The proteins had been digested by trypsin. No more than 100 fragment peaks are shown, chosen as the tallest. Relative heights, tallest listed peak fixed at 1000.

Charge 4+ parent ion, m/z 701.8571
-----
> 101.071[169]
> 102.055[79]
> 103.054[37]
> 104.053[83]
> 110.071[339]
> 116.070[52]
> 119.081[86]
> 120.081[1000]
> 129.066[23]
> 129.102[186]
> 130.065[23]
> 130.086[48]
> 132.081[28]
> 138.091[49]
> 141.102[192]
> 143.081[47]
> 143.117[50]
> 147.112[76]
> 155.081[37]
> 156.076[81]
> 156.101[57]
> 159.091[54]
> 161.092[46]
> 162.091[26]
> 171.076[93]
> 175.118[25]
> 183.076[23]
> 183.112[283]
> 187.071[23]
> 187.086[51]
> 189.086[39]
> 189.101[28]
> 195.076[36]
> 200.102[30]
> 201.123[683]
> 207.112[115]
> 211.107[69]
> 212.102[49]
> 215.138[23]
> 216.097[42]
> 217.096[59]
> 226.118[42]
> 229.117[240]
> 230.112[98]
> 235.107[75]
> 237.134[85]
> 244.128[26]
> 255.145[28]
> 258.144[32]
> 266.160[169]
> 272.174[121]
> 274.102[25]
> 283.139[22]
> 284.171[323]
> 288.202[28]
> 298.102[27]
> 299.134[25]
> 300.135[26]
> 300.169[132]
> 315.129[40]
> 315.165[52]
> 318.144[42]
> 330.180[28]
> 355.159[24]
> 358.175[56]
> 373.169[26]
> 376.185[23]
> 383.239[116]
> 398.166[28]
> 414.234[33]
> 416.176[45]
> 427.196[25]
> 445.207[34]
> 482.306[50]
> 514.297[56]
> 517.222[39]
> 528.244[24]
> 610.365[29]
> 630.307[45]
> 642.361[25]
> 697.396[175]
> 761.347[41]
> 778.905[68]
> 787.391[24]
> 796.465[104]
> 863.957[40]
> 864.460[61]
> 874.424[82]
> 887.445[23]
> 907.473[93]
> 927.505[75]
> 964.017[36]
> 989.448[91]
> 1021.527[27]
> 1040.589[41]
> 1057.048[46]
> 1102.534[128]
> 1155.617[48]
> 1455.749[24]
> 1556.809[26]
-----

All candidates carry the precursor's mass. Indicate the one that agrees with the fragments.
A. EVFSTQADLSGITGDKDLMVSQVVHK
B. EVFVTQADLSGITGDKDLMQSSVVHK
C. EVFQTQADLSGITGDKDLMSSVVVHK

Candidate A: EVFSTQADLSGITGDKDLMVSQVVHK. Matches among the b and y ions: 22 for A, 6 for B and 6 for C.

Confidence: 99%
Fragment assignments:
120.081 → F immonium
201.123 → a2+
110.071 → H immonium
284.171 → y2+
229.117 → b2+
129.102 → y1-H2O+
697.396 → y6+
266.160 → y7+++
101.071 → Q immonium
383.239 → y3+
207.112 → internal-FS-CO
796.465 → y7+
230.112 → internal-TQ
171.076 → internal-ST-H2O
907.473 → y17++
237.134 → internal-VH
104.053 → M immonium
102.055 → a1+
147.112 → y1+
235.107 → internal-FS
927.505 → y8+
211.107 → b2-H2O+
778.905 → y14++
864.460 → y16++ iso1
217.096 → internal-FS-H2O
358.175 → b3-H2O+
315.165 → internal-VSQ
482.306 → y4+
212.102 → internal-TQ-H2O
1155.617 → y10+
130.086 → y1-NH3+
1057.048 → y20++
161.092 → internal-ST-CO
416.176 → internal-TQAD
216.097 → internal-SQ
1040.589 → y9+
315.129 → internal-QAD
863.957 → y16++
189.086 → internal-ST
964.017 → y18++
445.207 → b4-H2O+
414.234 → internal-VSQV
258.144 → internal-LSG
200.102 → internal-QA
610.365 → y5+
1021.527 → y19++
244.128 → internal-DK
373.169 → internal-DLSG
1556.809 → y14+
642.361 → y11++
274.102 → internal-TGD
1455.749 → y13+
187.071 → internal-AD
215.138 → internal-IT
376.185 → b3+